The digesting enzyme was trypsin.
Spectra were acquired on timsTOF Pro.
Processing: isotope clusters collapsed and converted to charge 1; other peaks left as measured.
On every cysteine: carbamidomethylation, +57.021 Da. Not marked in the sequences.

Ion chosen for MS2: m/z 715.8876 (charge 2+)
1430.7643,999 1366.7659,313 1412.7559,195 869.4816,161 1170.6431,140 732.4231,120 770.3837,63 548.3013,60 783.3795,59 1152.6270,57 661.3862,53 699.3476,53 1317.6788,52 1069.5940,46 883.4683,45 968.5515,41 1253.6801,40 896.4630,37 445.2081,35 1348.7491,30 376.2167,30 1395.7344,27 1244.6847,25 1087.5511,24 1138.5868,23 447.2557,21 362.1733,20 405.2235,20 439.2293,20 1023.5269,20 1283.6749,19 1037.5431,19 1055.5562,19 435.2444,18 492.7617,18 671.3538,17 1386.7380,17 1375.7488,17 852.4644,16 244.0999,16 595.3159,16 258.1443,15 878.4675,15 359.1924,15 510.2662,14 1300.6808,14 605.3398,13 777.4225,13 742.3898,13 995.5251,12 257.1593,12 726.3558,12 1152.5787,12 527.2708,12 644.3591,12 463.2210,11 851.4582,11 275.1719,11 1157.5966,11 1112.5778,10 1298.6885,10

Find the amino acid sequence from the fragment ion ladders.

Charge 2+ and m/z 715.8876 put the neutral mass of the precursor at 1429.761 Da.

y series, C-terminal residue first, counted from water plus a proton (19.018):
y2 275.1719: +256.1541 = tentatively K + Q, order unknown
y3 376.2167: +101.0448 = T
y4 447.2557: +71.0390 = A
y5 548.3013: +101.0456 = T
y6 661.3862: +113.0849 = L/I
y7 732.4231: +71.0369 = A
y8 869.4816: +137.0585 = H
y9 968.5515: +99.0699 = V
y10 1069.5940: +101.0425 = T
y11 1170.6431: +101.0491 = T
y12 1317.6788: +147.0357 = M(+15.99)
Gap between the last y ion and the whole peptide (MH+): 113.09 = L/I

b fragments, read from the N-terminus, starting with one proton (1.007):
b(n) 362.1733: +361.1660 = an unresolved gap
b(n) 463.2210: +101.0477 = T
b(n) 699.3476: +236.1266 = tentatively H + V, order unknown
b(n) 770.3837: +71.0361 = A
b(n) 883.4683: +113.0846 = L/I
b(n) 1055.5562: +172.0879 = tentatively A + T, order unknown
Whole peptide (MH+, less water) minus the last b ion: 357.20 = an unresolved gap

Sequence with mass gaps: LM[+15.9949]TTVHALTAT[256.1541]. L is written for L/I.

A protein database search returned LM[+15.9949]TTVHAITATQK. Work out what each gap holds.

The gap of 256.1541 is QK, calculated 256.154.
The whole peptide comes to 1429.760 Da, against 1429.761 measured.

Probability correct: 99%
Assignments:
257.1593 y2-H2O
258.1443 y2-NH3
275.1719 y2
359.1924 y3-NH3
362.1733 b3
376.2167 y3
435.2444 y8 2+
439.2293 int(TTVH)
445.2081 b4-H2O
447.2557 y4
463.2210 b4
492.7617 b9 2+
548.3013 y5
644.3591 y6-NH3
661.3862 y6
671.3538 a6
699.3476 b6
732.4231 y7
742.3898 a7
770.3837 b7
869.4816 y8
883.4683 b8
968.5515 y9
1037.5431 b10-H2O
1055.5562 b10
1069.5940 y10
1138.5868 b11-H2O
1152.6270 y11-H2O
1170.6431 y11
1253.6801 y12-CH4SO
1317.6788 y12
1430.7643 precursor